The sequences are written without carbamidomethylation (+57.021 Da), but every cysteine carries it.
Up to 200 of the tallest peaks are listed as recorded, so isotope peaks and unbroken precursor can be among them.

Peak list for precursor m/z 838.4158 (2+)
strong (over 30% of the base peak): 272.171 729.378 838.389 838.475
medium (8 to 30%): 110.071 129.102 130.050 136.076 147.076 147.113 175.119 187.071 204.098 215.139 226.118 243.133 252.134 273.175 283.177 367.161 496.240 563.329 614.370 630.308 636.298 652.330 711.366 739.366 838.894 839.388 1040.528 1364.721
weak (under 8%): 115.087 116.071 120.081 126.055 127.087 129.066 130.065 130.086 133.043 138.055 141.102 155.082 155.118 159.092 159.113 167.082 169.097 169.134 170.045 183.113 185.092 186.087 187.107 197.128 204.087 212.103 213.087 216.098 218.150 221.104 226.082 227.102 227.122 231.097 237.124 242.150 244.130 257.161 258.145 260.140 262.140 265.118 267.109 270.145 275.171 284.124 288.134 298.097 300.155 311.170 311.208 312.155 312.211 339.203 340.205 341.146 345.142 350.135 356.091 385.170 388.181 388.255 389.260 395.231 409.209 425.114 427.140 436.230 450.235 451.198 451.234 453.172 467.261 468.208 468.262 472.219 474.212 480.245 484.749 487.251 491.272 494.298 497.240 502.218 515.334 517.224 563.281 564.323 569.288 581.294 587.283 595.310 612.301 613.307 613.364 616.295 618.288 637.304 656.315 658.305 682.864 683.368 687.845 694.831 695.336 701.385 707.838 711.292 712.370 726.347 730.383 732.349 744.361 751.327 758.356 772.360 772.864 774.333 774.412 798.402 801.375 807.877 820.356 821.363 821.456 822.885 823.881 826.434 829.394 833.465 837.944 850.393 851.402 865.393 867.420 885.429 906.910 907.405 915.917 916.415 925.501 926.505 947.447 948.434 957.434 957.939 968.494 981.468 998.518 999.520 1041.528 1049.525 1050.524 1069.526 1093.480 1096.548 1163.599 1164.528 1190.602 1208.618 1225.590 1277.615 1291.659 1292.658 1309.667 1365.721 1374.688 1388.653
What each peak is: y1-18 = 129.066, y1-17 = 130.050, imm Y = 136.076, y1 = 147.076, y2-18 = 186.087, y2-17 = 187.071, y2 = 204.098, a2 = 215.139, b2 = 243.133, internal PAT-18 = 252.134, internal PAT = 270.145, internal DPA = 284.124, b3 = 300.155, internal PVD = 312.155, y3-17 = 350.135, y3 = 367.161, internal DPAT = 385.170, internal GSDK = 388.181, internal PVDP = 409.209, y4 = 468.208, internal PVDPA = 480.245, b5 = 502.218, b11^2 = 569.288, internal PVDPAT = 581.294, b6-18 = 612.301, y6-18 = 618.288, b6 = 630.308, y6 = 636.298, y6 isotope = 637.304, a7 = 701.385, b7-18 = 711.366, b7-18 isotope = 712.370, b7 = 729.378, b7 isotope = 730.383, y7 = 751.327, b8 = 826.434, y8 = 850.393, y8 isotope = 851.402, b9 = 925.501, b9 isotope = 926.505, y9 = 947.447, b10 = 1040.528, b10 isotope = 1041.528, b12-18 = 1190.602, b12 = 1208.618, b13-18 = 1291.659, b13-18 isotope = 1292.658, b13 = 1309.667
Candidates, best first:
- IEGSDKVPVDPATYGQ (confidence 99%)
Modified residues: none
Error: +4.2 ppm
Share of listed intensity explained: 29%
Bond coverage: 13 of 15
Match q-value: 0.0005
Protein: Gelsolin (GSN, Q3SX14)
Residues: 401-416
Protein's organism: Bos taurus
Observed mass: 1674.817 Da

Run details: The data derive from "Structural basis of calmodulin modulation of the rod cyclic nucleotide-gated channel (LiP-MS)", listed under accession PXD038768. The sample analysed here came from Bos taurus. The sample: material: rod outer segment membranes. Enzyme: trypsin. Run on Orbitrap Exploris 480, fragmented with HCD.